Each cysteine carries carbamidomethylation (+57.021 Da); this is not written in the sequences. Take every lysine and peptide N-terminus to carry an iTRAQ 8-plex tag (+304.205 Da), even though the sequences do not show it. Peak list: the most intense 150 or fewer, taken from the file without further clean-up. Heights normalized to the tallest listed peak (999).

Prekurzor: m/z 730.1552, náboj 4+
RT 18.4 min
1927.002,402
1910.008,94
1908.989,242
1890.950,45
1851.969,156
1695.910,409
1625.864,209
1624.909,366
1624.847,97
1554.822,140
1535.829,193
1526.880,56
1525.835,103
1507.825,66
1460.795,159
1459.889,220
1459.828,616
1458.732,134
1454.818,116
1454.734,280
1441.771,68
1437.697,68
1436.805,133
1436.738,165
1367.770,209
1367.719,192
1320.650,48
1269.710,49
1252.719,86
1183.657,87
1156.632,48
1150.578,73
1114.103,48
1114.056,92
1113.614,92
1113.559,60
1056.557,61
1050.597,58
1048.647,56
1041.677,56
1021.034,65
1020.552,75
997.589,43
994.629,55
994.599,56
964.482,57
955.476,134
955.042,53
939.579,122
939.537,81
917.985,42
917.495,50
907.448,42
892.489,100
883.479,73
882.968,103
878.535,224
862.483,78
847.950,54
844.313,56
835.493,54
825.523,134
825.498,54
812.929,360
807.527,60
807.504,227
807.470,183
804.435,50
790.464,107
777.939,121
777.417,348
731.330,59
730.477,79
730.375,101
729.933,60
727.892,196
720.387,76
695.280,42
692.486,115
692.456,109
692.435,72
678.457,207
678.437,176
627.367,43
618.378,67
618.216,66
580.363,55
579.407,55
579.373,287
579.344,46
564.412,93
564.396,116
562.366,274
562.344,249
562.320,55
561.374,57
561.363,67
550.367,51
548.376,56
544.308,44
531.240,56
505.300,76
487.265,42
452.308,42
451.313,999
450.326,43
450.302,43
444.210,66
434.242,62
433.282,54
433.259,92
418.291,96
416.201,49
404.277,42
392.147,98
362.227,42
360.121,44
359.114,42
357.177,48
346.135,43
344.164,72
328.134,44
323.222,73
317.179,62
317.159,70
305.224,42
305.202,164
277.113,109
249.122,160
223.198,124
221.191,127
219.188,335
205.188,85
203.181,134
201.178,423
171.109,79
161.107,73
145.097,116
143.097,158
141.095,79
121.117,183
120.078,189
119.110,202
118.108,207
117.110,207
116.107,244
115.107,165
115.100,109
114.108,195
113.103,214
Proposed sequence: QKEEEDSVAASSGLADLQK
P(correct): 0.99
Other contenders: none found
Theoretical neutral mass: 2916.5808 Da; Protein match: Calnexin homolog (Ahy_A03g012339, A0A445DT61); Protein's organism: Arachis hypogaea; Residues the ladder does not order: Q1-K2
Peak labels: 113.103 -> reporter, 114.108 -> reporter, 115.107 -> reporter, 116.107 -> reporter, 117.110 -> reporter, 118.108 -> reporter, 119.110 -> reporter, 121.117 -> reporter, 357.177 -> int(DLQ), 433.282 -> b_2++, 451.313 -> y_1, 561.363 -> y_2-H2O, 562.320 -> b_4++, 562.344 -> y_2-NH3, 579.373 -> y_2, 692.456 -> y_3, 727.892 -> b_7++, 777.417 -> b_8++, 790.464 -> y_4-NH3, 807.470 -> y_4, 812.929 -> b_9++, 878.535 -> y_5, 882.968 -> b_11-H2O++, 955.476 -> b_13-NH3++, 994.599 -> b_3, 1020.552 -> b_14++, 1048.647 -> y_7, 1113.559 -> b_16++, 1114.056 -> b_16++ M+1, 1252.719 -> b_5, 1367.719 -> b_6, 1436.738 -> b_7-H2O, 1437.697 -> b_7-NH3, 1454.734 -> b_7, 1535.829 -> b_8-H2O, 1624.847 -> b_9, 1695.910 -> b_10, 1851.969 -> b_12-H2O, 1908.989 -> b_13-H2O, 1910.008 -> b_13-H2O M+1, 1927.002 -> b_13

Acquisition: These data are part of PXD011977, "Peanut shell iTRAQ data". Material from Arachis hypogaea was analysed. Sample details: run type: fraction series; material: shell; extract: high-pH reversed-phase peptide fraction; itraq channels: mixed treatment conditions. Enzyme used for proteolysis: trypsin. Tandem mass spectra were obtained on TripleTOF 5600.